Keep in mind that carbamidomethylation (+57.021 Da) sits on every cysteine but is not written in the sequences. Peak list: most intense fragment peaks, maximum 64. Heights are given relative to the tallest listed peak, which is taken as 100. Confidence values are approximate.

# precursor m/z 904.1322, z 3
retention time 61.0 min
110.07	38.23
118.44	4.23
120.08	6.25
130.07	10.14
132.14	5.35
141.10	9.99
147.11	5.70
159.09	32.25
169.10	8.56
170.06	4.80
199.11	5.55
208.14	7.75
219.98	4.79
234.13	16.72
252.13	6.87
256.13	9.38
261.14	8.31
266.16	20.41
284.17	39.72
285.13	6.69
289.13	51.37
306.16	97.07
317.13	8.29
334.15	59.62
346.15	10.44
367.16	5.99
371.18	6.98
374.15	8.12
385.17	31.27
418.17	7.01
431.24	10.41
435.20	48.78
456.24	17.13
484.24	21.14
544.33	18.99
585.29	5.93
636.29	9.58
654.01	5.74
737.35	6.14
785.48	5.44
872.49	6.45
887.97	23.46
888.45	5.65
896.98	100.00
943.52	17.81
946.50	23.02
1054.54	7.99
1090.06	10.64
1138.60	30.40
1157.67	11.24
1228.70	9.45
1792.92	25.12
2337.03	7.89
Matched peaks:
147.11,y1 +K
284.17,y2 +H
431.24,y3 +F
544.33,y4 +L
785.48,y7 +AAV
872.49,y8 +S
943.52,y9 +A
1157.67,y11 +TL
1228.70,y12 +A
1792.92,y17
896.98,y17^2
946.50,y18^2 +V
1054.54,y20^2 +SE
1090.06,y21^2 +A
1138.60,y22^2 +P
334.15,b2 +WF
435.20,b3 +T
266.16,y2-H2O
887.97,y17-H2O^2
888.45,y17-NH3^2
585.29,b5-H2O
306.16,a2
141.10,int PA-CO
169.10,int PA
199.11,int TP
256.13,int PAS
285.13,int FH
371.18,int PLC
385.17,int PASE
484.24,int PASEV
636.29,int PLCGHA
110.07,immonium H
120.08,immonium F
159.09,immonium W
Candidate peptides:
#1 WFTPASEVPLCGHATLASAAVLFHK, probability 99%
Modifications: only the fixed ones | Calculated monoisotopic mass: 2709.3737 Da | Intensity explained: 80% | Bond coverage: 15 of 24 | Protein: Phenazine biosynthesis-like domain-containing protein (PBLD, P30039) | Position in protein: 69-93 | Taxon: Homo sapiens | Measured neutral mass: 2709.375 Da | Stretches of unproven order: W1-F2, S6-E7, P9-H13, T15-L16, A19-V21

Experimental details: Biological source: Homo sapiens. Recorded for this sample: run type: fraction series; material: kidney cortex biopsy, pooled; fraction: gel slice 17. Proteins were proteolysed with trypsin. Mass spectrometer: Q Exactive HF.